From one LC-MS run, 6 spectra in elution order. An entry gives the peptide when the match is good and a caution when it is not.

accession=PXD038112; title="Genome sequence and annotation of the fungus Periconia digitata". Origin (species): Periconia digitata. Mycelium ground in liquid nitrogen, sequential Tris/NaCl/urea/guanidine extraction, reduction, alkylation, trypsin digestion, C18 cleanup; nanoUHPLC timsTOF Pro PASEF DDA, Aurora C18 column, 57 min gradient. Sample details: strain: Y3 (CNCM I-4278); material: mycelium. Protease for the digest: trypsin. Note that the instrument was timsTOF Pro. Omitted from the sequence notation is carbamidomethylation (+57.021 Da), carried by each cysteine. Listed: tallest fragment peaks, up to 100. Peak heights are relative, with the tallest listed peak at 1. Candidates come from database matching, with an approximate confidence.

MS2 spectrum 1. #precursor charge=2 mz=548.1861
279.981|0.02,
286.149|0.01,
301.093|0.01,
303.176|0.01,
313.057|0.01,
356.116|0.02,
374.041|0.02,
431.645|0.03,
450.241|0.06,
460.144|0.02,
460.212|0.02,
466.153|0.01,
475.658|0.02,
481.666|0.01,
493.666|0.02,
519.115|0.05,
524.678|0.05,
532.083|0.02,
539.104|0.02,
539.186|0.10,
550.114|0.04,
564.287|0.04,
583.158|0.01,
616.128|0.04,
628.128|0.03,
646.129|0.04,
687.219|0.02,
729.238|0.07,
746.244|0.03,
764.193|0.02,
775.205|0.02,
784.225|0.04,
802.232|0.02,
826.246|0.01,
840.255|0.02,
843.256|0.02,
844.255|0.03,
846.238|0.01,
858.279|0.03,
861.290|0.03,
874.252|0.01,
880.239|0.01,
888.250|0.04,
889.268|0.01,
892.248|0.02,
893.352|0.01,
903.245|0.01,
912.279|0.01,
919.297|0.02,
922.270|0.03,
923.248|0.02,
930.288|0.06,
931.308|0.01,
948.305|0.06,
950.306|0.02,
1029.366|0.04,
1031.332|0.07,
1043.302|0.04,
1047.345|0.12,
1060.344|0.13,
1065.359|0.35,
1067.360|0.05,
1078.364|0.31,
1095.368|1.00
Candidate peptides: {"FSDENFQR plus an iron(III) ion in place of three protons (+52.911 Da), site not determined": "40%", "something unlisted": "60%"}
Peak annotations: y2-NH3 (286.149); y2 (303.176); y3 (450.241); b4 (532.083); parent-H2O(2+) (539.186); y4 (564.287); b5-H2O (628.128); b5 (646.129); y5 (746.244); y6-H2O (843.256); y6-NH3 (844.255); b7-H2O (903.245); y7-H2O (930.288); y7 (948.305); parent (1095.368)

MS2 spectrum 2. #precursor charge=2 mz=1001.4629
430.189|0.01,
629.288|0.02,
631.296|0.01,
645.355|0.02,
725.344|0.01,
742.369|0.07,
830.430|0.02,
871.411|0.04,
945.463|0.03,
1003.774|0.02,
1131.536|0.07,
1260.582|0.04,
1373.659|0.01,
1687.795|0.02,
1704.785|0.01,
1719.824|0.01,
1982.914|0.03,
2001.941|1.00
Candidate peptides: {"SGAVDAQLEWDGQGELAQK": "90%"}
PTMs: none; Share of listed intensity explained: 94%; Stretches of unproven order: S1-V4, A6-Q7, G12-Q13, G14-K19
Peak annotations: b5 (430.189); b7 (629.288); y6 (645.355); b8-NH3 (725.344); b8 (742.369); y8 (830.430); b9 (871.411); y9 (945.463); y10 (1131.536); y11 (1260.582); y12 (1373.659); y15 (1687.795); parent (2001.941)

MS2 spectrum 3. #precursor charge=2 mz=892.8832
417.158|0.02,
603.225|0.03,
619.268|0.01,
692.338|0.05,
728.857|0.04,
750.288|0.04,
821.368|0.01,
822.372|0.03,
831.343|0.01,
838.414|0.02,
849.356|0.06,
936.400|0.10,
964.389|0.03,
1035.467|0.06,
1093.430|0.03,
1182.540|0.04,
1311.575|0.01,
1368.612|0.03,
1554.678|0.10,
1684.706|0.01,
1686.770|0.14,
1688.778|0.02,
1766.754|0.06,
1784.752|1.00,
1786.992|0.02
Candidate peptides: {"TEGEGEFVDEPLS(ph)PAK": "90%"}
PTMs: phosphorylation on S13; Share of listed intensity explained: 86%; Stretches of unproven order: T1-E2, G3-E4, P11-K16
Peak annotations: b4 (417.158); b6 (603.225); y6 (692.338); y14-H3PO4(2+) (728.857); b7 (750.288); y7 (821.368); b8-H2O (831.343); y8-H3PO4 (838.414); b8 (849.356); y8 (936.400); b9 (964.389); y9 (1035.467); b10 (1093.430); y10 (1182.540); y11 (1311.575); y12 (1368.612); y14 (1554.678); parent (1784.752)

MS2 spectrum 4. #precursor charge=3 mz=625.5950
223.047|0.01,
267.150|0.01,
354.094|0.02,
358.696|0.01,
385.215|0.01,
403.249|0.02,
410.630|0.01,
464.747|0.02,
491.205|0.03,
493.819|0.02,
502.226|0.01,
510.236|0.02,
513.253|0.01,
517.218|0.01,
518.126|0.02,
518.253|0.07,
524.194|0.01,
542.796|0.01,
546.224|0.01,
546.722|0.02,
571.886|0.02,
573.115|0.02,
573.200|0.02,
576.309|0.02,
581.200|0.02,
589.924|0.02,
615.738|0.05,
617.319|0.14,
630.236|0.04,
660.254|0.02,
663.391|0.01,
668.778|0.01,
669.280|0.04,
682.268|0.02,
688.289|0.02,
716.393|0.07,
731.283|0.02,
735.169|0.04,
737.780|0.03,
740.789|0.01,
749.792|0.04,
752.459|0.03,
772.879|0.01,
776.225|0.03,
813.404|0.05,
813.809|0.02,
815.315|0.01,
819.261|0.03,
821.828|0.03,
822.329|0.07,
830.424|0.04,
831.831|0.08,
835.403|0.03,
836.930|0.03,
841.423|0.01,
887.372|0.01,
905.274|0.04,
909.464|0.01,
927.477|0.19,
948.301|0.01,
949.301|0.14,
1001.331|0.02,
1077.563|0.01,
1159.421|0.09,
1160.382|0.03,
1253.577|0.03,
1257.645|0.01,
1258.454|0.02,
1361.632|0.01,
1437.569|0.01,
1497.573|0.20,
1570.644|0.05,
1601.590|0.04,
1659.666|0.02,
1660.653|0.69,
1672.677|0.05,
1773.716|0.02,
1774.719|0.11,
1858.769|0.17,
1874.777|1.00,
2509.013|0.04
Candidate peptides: {"TIYCDLEPNVVDEVR with an iron(III) ion in place of three protons (+52.911 Da) (unlocalised)": "90%"}
Peak annotations: y6(2+) (358.696); y3-H2O (385.215); y4 (518.253); y10-H2O(2+) (576.309); y5 (617.319); y11(2+) (669.280); y6 (716.393); y12-NH3(2+) (740.789); y7-NH3 (813.404); b6 (819.261); y13-H2O(2+) (821.828); y13-NH3(2+) (822.329); y7 (830.424); y14(2+) (887.372); y8-H2O (909.464); y8 (927.477); b7 (948.301); b10 (1258.454); y12 (1497.573); b13 (1601.590); y13 (1660.653); y14 (1773.716); parent (1874.777)

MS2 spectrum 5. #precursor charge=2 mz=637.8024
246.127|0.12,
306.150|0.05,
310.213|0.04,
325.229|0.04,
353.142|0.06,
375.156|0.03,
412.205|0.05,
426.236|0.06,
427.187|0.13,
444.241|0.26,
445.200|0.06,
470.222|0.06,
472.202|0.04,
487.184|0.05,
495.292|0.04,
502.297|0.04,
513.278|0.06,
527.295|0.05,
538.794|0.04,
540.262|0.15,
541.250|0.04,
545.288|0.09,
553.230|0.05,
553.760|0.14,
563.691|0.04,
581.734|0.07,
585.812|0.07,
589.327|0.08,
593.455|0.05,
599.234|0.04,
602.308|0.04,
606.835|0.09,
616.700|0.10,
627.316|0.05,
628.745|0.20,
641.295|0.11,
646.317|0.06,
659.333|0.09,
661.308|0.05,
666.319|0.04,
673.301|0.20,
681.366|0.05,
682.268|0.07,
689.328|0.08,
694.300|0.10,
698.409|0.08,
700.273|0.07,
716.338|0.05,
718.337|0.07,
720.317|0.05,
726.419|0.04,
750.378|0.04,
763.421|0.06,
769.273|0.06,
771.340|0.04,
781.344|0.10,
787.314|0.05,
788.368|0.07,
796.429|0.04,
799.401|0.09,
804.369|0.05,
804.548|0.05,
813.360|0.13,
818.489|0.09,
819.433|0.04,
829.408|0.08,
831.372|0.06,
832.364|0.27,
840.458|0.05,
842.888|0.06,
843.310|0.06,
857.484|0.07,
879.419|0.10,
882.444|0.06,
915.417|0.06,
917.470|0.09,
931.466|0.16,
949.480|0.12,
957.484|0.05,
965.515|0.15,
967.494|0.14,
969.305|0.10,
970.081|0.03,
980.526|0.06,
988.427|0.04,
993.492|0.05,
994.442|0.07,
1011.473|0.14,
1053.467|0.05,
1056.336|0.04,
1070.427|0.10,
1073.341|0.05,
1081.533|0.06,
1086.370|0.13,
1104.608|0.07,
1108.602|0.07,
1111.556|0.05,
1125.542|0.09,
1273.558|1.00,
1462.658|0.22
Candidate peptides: {"DDLTLDGTPTLN": "85%", "something unlisted": "15%"}
PTMs: none; Share of listed intensity explained: 16%; Stretches of unproven order: D1-L3, T4-D6, P9-N12
Peak annotations: y4-H2O (426.236); b4-H2O (427.187); y4 (444.241); b5-H2O (540.262); y5 (545.288); y6 (602.308); b6 (673.301); b8-H2O (813.360); b8 (831.372); y9 (931.466); b10-H2O (1011.473)

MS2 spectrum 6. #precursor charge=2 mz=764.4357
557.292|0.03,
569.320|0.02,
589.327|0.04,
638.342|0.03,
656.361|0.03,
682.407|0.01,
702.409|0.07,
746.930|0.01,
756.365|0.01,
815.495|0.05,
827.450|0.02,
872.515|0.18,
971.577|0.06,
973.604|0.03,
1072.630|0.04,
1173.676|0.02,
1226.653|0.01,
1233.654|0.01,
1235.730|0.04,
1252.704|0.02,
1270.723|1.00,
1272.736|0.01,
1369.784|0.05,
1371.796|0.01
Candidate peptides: {"SAVPTTVGLLAETIR": "99%"}
PTMs: none; Share of listed intensity explained: 89%; Stretches of unproven order: S1-A2, A11-R15
Peak annotations: b6 (557.292); y5 (589.327); b7-H2O (638.342); b7 (656.361); y6 (702.409); y7 (815.495); y8 (872.515); y9 (971.577); y10 (1072.630); y11 (1173.676); y12-H2O (1252.704); y12 (1270.723); y13 (1369.784)